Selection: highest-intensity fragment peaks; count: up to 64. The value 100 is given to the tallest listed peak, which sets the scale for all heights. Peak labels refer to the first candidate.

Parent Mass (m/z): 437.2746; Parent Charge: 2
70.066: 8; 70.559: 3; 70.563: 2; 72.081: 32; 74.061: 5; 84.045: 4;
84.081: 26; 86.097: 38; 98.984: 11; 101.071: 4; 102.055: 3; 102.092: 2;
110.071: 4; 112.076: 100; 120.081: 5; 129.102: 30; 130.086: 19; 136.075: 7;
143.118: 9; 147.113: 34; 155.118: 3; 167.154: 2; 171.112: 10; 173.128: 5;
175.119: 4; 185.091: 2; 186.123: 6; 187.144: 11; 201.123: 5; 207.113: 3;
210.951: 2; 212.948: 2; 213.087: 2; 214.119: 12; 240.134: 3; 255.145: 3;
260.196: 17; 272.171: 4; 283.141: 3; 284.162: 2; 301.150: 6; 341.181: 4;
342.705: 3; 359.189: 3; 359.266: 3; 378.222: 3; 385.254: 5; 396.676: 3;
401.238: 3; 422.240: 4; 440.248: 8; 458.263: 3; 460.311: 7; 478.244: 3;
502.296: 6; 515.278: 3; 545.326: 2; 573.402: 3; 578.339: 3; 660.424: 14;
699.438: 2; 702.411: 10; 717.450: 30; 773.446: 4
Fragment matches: 72.08 imm(V); 74.06 imm(T); 84.08 imm(K-NH3); 86.10 imm(L/I); 129.10 a1; 130.09 y1-NH3; 147.11 y1; 173.13 internal SI-CO; 186.12 a2; 201.12 internal SI; 214.12 b2; 260.20 y2; 283.14 b3-H2O; 301.15 b3; 359.27 y3; 401.24 internal SITV; 460.31 y4; 515.28 b5; 573.40 y5; 660.42 y6; 699.44 y7-H2O; 717.45 y7
Putative peptide: K(+27.99)GSITVIK (65%); alternatively (+27.99)-KGSITVIK (25%)
Precursor neutral mass: 872.535 Da

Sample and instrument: In terms of species, the sample is from Flavobacterium johnsoniae. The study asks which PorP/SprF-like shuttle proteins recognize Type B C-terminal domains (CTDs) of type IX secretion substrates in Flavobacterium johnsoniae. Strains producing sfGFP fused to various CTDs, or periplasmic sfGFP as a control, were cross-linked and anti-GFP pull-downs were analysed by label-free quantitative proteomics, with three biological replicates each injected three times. Recorded for this sample: strain: CJ1827 (streptomycin-resistant derivative of ATCC 17061); material: cell lysate; medium: Casitone Yeast Extract (CYE); extract: anti-GFP co-immunoprecipitation after DSSO cross-linking. The enzyme used for digestion was trypsin. Instrument: Q Exactive Plus. Note that fragments of known charge are reported as if singly charged.